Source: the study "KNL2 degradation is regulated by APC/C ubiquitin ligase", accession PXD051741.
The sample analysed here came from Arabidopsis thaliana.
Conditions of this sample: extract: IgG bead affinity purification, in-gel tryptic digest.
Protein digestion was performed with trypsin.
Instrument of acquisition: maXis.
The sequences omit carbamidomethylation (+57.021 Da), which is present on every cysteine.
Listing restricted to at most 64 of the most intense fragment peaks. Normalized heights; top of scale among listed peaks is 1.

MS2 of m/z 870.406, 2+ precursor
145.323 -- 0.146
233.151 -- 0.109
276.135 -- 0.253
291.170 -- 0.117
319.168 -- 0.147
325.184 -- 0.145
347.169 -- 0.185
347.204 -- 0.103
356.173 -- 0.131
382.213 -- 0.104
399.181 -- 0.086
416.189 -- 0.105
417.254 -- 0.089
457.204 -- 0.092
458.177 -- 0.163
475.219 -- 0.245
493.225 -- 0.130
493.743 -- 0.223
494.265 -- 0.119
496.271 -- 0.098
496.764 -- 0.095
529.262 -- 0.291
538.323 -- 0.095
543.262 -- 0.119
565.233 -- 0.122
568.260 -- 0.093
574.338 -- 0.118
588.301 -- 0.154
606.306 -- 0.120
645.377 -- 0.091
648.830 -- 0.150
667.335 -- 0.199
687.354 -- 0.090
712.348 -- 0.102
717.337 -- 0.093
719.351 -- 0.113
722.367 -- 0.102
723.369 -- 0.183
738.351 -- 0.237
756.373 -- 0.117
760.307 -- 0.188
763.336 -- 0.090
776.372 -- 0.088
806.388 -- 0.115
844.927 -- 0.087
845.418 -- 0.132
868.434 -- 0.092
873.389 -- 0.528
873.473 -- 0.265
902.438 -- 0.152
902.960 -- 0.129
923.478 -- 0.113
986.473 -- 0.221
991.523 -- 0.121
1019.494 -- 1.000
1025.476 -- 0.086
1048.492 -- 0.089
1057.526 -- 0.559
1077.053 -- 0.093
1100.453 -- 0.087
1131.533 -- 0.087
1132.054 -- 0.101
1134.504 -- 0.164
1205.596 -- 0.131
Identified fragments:
b4-18 475.219
y9 1134.504
b5-18 588.301
b2 319.168
b4 493.225
b5 606.306
a2 291.170
y3 347.204
y6 763.336
Peptide candidates:
1) (ac)-IYSSLWNADDWATR (prob. 0.20)
2) (ac)-LYSSLWNADDWATR (prob. 0.20)
3) other (prob. 0.60)
Neutral mass: 1738.797 Da